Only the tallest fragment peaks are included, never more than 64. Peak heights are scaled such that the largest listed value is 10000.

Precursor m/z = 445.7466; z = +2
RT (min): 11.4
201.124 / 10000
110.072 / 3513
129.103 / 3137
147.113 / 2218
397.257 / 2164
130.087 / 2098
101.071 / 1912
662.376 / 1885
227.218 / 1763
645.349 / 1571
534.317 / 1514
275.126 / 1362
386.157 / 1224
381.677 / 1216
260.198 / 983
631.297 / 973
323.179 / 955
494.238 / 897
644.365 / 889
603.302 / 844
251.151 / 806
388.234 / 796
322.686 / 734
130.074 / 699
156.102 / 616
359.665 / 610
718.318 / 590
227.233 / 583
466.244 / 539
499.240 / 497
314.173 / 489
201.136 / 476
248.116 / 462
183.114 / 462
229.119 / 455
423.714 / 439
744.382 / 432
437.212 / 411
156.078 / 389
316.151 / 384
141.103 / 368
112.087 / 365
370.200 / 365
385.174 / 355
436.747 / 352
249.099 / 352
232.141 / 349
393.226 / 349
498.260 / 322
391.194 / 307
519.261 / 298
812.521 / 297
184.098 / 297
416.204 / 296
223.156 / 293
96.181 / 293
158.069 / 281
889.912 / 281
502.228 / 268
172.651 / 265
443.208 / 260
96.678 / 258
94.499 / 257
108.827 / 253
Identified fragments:
mz,ion
147.11,y1
260.20,y2
397.26,y3
534.32,y4
662.38,y5
388.23,y6^2+
229.12,b2
494.24,b4
631.30,b5
316.15,b5^2+
744.38,b6
129.10,y1-H2O
130.09,y1-NH3
645.35,y5-NH3
323.18,y5-NH3^2+
201.12,a2
466.24,a4
603.30,a5
436.75,parent-H2O^2+
223.16,int HL-CO
251.15,int HL
275.13,int HH
101.07,imm(Q)
110.07,imm(H)
Possible sequences:
- DIQHHLK [99%]
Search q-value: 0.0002 | Source protein: SH3-domain GRB2-like 1a isoform X1 (sh3gl1a, A0AC58G891) | Neutral mass: 889.479 Da | Stretches of unproven order: none

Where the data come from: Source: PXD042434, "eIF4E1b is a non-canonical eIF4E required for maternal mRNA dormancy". Species: Danio rerio. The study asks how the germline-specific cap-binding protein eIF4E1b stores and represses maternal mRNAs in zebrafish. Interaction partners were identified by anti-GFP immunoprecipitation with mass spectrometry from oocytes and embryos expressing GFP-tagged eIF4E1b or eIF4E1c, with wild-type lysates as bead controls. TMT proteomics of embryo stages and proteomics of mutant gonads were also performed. Proteins were subjected to digestion with trypsin. Fragmentation: HCD.